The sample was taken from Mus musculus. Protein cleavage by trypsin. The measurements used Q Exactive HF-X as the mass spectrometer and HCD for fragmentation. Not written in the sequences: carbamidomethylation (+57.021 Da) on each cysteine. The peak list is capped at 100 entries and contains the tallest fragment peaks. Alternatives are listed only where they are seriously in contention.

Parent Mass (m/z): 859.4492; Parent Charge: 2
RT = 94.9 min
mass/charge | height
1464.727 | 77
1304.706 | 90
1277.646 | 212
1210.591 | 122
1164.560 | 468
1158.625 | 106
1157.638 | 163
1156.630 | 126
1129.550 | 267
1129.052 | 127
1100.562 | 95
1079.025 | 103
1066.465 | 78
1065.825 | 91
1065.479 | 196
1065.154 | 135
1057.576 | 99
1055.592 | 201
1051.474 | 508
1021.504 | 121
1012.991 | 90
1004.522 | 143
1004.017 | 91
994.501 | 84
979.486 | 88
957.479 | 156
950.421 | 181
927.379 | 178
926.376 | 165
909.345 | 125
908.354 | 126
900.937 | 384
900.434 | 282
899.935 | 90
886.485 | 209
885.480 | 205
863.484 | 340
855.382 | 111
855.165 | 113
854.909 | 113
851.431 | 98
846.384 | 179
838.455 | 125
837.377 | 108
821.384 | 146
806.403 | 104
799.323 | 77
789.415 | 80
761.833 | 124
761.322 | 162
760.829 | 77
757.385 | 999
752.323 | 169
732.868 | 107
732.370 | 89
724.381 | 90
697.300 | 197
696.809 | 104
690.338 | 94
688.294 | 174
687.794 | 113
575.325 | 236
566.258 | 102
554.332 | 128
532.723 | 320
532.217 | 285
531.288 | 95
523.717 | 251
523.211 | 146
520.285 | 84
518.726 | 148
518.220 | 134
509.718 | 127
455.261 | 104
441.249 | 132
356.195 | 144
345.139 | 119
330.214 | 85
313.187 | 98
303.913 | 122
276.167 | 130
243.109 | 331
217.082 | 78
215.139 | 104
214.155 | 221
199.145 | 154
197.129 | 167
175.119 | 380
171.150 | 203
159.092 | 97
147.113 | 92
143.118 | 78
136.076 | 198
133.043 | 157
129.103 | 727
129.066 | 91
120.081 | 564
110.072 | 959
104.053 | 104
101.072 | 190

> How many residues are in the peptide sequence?
The peptide is 15 residues long.

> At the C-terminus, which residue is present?
Arginine, i.e. R.

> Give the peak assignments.
175.12 y1, 276.17 y2, 690.34 y6, 821.38 y7, 950.42 y8, 1051.47 y9, 1164.56 y10, 1277.65 y11, 199.15 b2, 313.19 b3, 441.25 b4, 554.33 b5, 171.15 a2, 101.07 imm Q, 104.05 imm M

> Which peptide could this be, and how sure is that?
VVNQLLTEMDGLETR
How sure: highly likely
Other candidates: none
Probable co-eluting peptide: EGSSHNWQHITDQIGMFCFTGLKPEQVER, 4+, precursor 858.66. Ions: 531.29 y4, 757.39 y6, 885.48 y7, 926.38 b8, 1055.59 y9, 1156.63 y10